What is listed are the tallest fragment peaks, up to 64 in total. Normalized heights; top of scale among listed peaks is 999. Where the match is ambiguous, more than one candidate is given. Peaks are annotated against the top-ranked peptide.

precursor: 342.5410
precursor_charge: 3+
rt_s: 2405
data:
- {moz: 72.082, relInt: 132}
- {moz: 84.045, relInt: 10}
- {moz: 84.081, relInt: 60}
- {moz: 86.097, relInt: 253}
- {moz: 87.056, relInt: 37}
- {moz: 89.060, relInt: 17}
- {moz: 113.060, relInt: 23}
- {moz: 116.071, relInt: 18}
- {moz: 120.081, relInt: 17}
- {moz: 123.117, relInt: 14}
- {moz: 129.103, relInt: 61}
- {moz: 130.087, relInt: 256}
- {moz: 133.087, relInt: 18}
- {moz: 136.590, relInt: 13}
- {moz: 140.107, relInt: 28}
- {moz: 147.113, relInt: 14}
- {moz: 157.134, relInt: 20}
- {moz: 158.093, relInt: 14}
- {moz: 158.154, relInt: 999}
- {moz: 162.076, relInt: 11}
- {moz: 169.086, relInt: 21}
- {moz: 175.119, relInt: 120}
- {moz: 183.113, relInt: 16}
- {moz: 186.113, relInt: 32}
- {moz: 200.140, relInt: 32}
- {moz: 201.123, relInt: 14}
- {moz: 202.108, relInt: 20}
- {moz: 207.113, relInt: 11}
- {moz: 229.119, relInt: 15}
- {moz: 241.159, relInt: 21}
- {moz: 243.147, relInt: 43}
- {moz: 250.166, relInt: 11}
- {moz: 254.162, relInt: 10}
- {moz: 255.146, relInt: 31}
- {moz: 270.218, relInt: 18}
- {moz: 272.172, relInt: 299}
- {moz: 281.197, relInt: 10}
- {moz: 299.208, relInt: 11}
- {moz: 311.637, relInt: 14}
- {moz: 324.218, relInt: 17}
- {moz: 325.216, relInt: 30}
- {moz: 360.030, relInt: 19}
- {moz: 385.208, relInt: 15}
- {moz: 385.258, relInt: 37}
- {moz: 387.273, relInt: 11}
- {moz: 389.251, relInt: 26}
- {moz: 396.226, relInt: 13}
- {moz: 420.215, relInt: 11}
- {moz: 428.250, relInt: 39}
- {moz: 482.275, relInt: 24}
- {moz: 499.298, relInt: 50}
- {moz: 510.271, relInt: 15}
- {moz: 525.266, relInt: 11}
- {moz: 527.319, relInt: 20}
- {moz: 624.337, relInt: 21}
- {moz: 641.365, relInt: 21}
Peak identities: 72.082 -> immonium V, 84.045 -> immonium E-H2O, 84.081 -> immonium K-NH3, 86.097 -> immonium L/I, 87.056 -> immonium N, 136.590 -> y2 2+, 158.093 -> y1-NH3, 175.119 -> y1, 183.113 -> b2-NH3, 200.140 -> b2, 254.162 -> y2-H2O, 255.146 -> y2-NH3, 272.172 -> y2, 281.197 -> b3-H2O, 299.208 -> b3, 385.258 -> y3, 428.250 -> b4, 482.275 -> y4-NH3, 499.298 -> y4, 527.319 -> b5, 624.337 -> b6-NH3, 641.365 -> b6
ID: AKVEVNIPR, 99%
Chemical formula: C45H80N14O13
Calculated monoisotopic mass: 1024.6029 Da
Precursor mass error: -1.7 ppm
Bonds covered: 7 of 8
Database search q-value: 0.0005
Protein: Protein pelota homolog (PELO, Q9BRX2)
Protein positions: 161-169
Species: Homo sapiens
Neutral mass: 1024.601 Da
Residues whose order the peaks leave open: A1-K2

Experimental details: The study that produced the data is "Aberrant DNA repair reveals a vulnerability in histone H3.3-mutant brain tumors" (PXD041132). The origin of the sample is Homo sapiens. The study asks how pediatric glioma histone H3.3 mutations (K27M, G34R, G34V) affect histone modifications alongside aberrant DNA repair. U2OS cells expressing SNAP-tagged wild-type or mutant H3.3 were extracted, and histone bands were profiled for post-translational modifications by label-free LC-MS/MS, with solvent blanks included. Enzyme used for proteolysis: trypsin. The measurements used Q Exactive HF as the mass spectrometer and HCD for fragmentation.